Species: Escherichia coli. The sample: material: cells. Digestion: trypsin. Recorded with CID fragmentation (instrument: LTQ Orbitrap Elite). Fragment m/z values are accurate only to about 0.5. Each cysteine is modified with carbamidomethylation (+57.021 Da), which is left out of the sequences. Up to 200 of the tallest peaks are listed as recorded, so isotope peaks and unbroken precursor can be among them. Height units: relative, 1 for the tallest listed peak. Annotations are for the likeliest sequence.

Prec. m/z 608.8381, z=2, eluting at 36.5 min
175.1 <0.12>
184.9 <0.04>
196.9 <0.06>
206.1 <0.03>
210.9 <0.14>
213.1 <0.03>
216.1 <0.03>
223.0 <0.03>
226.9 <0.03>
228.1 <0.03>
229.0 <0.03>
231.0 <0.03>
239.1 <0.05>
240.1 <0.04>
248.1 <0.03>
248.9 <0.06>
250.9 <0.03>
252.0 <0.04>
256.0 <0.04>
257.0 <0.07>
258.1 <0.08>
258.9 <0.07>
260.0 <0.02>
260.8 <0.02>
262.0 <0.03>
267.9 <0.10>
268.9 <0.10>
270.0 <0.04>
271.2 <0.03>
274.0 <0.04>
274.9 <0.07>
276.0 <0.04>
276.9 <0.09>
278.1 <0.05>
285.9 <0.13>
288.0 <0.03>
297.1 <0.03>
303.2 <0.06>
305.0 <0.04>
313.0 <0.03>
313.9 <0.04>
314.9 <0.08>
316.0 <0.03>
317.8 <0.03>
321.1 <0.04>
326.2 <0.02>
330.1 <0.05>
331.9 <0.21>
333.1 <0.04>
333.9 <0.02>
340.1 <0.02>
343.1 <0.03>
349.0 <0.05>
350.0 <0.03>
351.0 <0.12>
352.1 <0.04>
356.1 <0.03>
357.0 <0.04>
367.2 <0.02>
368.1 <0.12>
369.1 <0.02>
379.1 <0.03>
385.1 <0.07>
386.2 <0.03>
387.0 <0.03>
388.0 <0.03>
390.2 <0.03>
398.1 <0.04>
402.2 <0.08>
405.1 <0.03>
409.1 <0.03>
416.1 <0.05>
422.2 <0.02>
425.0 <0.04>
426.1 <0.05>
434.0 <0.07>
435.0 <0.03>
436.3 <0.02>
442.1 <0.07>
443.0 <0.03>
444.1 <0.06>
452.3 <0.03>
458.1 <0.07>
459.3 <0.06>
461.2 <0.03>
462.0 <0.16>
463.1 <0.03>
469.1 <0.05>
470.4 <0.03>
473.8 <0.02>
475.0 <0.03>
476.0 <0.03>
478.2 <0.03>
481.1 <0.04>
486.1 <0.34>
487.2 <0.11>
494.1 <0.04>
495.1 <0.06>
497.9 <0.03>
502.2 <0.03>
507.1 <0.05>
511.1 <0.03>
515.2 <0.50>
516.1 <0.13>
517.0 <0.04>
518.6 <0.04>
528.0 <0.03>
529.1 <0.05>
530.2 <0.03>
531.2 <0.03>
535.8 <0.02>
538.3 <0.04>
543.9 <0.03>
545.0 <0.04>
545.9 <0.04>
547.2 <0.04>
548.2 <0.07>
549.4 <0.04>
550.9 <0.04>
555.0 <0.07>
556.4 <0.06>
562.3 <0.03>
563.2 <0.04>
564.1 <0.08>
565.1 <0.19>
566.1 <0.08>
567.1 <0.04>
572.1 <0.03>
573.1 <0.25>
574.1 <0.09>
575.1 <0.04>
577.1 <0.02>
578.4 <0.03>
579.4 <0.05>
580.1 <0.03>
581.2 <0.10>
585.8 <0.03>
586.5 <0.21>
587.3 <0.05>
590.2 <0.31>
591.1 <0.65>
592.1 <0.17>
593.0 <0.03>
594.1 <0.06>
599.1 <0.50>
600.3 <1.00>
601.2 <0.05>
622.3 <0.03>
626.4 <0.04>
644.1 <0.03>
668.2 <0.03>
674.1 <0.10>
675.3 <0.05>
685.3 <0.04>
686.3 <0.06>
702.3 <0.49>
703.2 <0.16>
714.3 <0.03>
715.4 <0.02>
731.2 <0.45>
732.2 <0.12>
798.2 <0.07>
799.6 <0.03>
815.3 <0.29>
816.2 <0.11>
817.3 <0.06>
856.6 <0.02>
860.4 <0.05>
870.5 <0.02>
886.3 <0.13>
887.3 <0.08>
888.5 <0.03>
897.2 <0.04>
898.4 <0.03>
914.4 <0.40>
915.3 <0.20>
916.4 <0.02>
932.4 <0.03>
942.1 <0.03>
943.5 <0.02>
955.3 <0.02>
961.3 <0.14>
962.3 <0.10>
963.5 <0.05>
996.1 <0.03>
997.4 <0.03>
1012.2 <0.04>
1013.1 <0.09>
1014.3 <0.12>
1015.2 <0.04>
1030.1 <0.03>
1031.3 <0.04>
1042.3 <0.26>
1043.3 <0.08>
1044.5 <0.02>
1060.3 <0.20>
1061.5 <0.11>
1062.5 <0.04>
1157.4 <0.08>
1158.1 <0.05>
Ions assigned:
- y1 +R, 175.1
- y3 +VQ, 402.2
- y4 +L, 515.2
- y6 +SE, 731.2
- y8 +TE, 961.3
- y9 +V, 1060.3
- b4, 486.1
- b5 +S, 573.1
- b6 +E, 702.3
- b7 +L, 815.3
- b8 +V, 914.4
- b9 +Q, 1042.3
- y2-17, 285.9
- b4-17, 469.1
- a2, 228.1
- a8, 886.3
- b4 13C, 487.2
- y4 13C, 516.1
- b5 13C, 574.1
- b6 13C, 703.2
- y6 13C, 732.2
- b7 13C, 816.2
- b8 13C, 915.3
- y8 13C, 962.3
- b9 13C, 1043.3
- y9 13C, 1061.5
Proposed sequence: RVTESELVQR (99%)
Modified residues: none
Molecular formula: C50H89N17O18
Calculated monoisotopic mass: 1215.6571 Da
Explained intensity: 33%
Bond coverage: 8 of 9
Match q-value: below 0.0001
From protein: CDP-diacylglycerol pyrophosphatase (cdh, Q8X7A5)
Location: 181-190
Protein's organism: Escherichia coli